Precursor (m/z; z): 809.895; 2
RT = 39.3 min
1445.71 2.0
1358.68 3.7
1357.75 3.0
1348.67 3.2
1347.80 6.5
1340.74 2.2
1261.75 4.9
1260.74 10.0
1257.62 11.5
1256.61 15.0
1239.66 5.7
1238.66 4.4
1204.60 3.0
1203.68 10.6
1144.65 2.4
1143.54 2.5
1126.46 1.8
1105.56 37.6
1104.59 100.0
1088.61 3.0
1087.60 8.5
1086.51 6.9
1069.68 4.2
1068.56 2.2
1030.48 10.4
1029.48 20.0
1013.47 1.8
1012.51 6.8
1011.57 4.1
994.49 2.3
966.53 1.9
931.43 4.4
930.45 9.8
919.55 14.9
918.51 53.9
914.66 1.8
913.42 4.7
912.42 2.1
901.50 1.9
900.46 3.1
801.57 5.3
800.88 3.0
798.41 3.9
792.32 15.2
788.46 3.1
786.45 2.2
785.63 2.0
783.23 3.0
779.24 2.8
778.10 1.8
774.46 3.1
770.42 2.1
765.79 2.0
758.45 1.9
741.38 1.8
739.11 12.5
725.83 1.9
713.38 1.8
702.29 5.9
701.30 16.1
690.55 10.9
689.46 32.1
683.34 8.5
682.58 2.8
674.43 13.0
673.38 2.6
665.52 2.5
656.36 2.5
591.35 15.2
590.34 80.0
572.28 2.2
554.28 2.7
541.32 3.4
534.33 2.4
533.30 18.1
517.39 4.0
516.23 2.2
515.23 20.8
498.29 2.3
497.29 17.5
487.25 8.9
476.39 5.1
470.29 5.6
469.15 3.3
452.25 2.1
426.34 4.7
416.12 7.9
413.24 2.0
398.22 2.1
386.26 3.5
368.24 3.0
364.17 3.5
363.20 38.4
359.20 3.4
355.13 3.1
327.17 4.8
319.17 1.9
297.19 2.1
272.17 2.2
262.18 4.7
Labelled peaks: 476.39 y4, 533.30 y5, 1104.59 y11, 674.43 y13²⁺, 386.26 b4, 515.23 b5, 786.45 b8, 1143.54 b12, 1087.60 y11-NH3, 368.24 b4-H2O, 497.29 b5-H2O, 1068.56 b11-H2O, 487.25 a5, 534.33 y5 isotope, 1088.61 y11-NH3 isotope, 1105.56 y11 isotope
Match: TAVNEALSADNGGFPR
Match confidence: 0.98
Modified residues: none | Formula: C68H107N21O25 | Explained intensity: 29% | Bonds covered: 6 of 15 | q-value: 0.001 | Protein match: tRNA:m(4)X modification enzyme TRM13 (Tb04.1D20.550, Q57Y07) | Protein's organism: Trypanosoma brucei | Residues whose order the peaks leave open: T1-V3, A6-S8, A9-N11, G13-R16

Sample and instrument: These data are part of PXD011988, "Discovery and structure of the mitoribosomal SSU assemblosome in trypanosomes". The sample was prepared from Trypanosoma brucei brucei TREU927. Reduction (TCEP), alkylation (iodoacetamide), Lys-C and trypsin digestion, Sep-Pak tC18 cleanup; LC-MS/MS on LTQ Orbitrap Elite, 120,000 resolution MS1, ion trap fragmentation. The proteins underwent trypsin digestion. The mass spectrometer was LTQ Orbitrap Elite. Fragments were measured at unit resolution, so match them within 0.5 m/z.